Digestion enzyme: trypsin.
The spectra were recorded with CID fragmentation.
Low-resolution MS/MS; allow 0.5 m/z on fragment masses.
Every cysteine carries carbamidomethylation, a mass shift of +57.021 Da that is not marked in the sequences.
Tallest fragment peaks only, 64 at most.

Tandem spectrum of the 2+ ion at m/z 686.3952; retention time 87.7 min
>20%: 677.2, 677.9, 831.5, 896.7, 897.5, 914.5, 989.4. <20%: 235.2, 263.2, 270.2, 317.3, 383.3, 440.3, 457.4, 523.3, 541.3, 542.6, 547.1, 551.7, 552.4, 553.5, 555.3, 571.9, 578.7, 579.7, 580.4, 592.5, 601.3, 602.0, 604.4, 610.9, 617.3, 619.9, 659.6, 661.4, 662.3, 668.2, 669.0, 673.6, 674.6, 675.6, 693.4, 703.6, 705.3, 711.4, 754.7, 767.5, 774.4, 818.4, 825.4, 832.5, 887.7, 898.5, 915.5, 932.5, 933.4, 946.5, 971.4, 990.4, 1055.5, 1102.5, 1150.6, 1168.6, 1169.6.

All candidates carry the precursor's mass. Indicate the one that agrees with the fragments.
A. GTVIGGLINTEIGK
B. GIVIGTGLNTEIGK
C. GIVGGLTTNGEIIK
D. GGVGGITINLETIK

Candidate B, GIVIGTGLNTEIGK. Matched b and y ions by option: 9 for A, 18 for B, 7 for C and 4 for D.

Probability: 99%
Peak annotations:
| m/z | ion |
|---|---|
| 677.2 | parent-H2O^2 |
| 989.4 | y10 |
| 914.5 | y9-H2O |
| 831.5 | y8 |
| 551.7 | y11^2 |
| 832.5 | y8 isotope |
| 601.3 | y12^2 |
| 661.4 | y6 |
| 932.5 | y9 |
| 1102.5 | y11 |
| 1168.6 | b12 |
| 990.4 | y10 isotope |
| 270.2 | b3 |
| 774.4 | y7 |
| 971.4 | y10-H2O |
| 541.3 | b6 |
| 383.3 | b4 |
| 547.1 | y5 |
| 317.3 | y3 |
| 662.3 | y6 isotope |
| 523.3 | b6-H2O |
| 1055.5 | b11 |
| 440.3 | b5 |
| 693.4 | b8-H2O |
| 1169.6 | b12 isotope |
| 580.4 | b7-H2O |
| 1150.6 | b12-H2O |
| 933.4 | y9 isotope |
| 711.4 | b8 |
| 825.4 | b9 |